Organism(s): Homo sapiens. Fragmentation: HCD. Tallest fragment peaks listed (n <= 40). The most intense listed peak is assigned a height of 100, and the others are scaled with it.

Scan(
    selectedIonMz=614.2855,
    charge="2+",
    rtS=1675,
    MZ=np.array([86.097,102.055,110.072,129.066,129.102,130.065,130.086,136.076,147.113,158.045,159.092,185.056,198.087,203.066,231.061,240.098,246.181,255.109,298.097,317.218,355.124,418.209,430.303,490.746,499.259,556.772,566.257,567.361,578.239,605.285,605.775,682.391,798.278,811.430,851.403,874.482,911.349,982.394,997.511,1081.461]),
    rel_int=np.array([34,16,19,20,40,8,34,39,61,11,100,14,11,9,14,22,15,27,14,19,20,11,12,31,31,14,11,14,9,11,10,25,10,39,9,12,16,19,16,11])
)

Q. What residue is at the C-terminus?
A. K, that is, lysine.

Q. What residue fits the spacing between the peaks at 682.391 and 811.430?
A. The spacing of 129.039 matches glutamate (E), whose residue mass is 129.043.

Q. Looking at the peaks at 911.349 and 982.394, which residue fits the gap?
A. The match is alanine (A): gap 71.045, residue mass 71.037.

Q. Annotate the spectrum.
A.
147.11 → y1
246.18 → y2
317.22 → y3
430.30 → y4
567.36 → y5
682.39 → y6
811.43 → y7
997.51 → y8
499.26 → y8^2
556.77 → y9^2
231.06 → b2
911.35 → b7
982.39 → b8
1081.46 → b9
129.10 → y1-18
130.09 → y1-17
490.75 → y8-17^2
203.07 → a2
605.29 → parent-18^2
605.78 → parent-17^2
86.10 → imm(L/I)
102.06 → imm(E)
110.07 → imm(H)
159.09 → imm(W)

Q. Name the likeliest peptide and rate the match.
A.
- N(deam)DWEDHLAVK, 0.99

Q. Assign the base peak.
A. m/z 159.092 is due to imm(W), that is, the immonium ion of tryptophan.

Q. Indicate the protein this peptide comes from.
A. Heat shock protein HSP 90-alpha A2 (HSP90AA2P, Q14568), residues 317 to 326 (other genes whose proteins hold it: 2).